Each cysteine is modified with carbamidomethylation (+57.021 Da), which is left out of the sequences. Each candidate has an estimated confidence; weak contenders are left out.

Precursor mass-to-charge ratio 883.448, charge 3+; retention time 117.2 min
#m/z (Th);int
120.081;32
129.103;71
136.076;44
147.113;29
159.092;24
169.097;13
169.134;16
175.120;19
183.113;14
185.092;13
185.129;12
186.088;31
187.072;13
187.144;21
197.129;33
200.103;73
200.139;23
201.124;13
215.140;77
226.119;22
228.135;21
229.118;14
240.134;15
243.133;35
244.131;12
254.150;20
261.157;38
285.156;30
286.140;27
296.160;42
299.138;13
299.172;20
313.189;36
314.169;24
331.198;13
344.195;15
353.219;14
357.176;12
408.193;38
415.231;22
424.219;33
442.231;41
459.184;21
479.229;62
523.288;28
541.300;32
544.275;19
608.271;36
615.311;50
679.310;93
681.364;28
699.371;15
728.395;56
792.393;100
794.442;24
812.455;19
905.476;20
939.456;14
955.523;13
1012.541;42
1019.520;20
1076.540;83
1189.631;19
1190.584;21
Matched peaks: 792.393 is y7 | 679.310 is y6 | 1076.540 is y10 | 215.140 is a2 | 200.103 is internal AQ | 129.103 is y1-H2O | 479.229 is y4 | 728.395 is y7-CH4SO | 615.311 is y6-CH4SO | 296.160 is b3-H2O | 1012.541 is y10-CH4SO | 442.231 is b4 | 261.157 is y2 | 408.193 is y3 | 608.271 is y5 | 313.189 is internal IAQ | 243.133 is b2 | 424.219 is b4-H2O | 541.300 is b5 | 186.088 is internal AN | 285.156 is internal QVG | 147.113 is y1 | 523.288 is b5-H2O | 681.364 is y13^2 | 794.442 is b8-H2O | 314.169 is b3 | 200.139 is internal QV-CO | 415.231 is y4-CH4SO | 228.135 is internal QV | 299.172 is internal AQV | 1019.520 is y9 | 905.476 is y8 | 1189.631 is y11 | 544.275 is y5-CH4SO | 812.455 is b8 | 699.371 is b7 | 344.195 is y3-CH4SO | 183.113 is internal IS-H2O | 201.124 is internal IS | 955.523 is y9-CH4SO | 187.072 is internal DA | 185.129 is internal IA | 244.131 is y2-NH3
Peptide matches:
* EIAQVGTISANSDATIGNIIAEAM[Oxidation]NK with an M+1 precursor 98%
Chemical formula: C110H187N31O42S | Explained intensity: 78% | Bond coverage: 18 of 25 | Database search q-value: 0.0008

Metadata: Enzyme: trypsin. MS2 spectra: HCD, acquired on Q Exactive.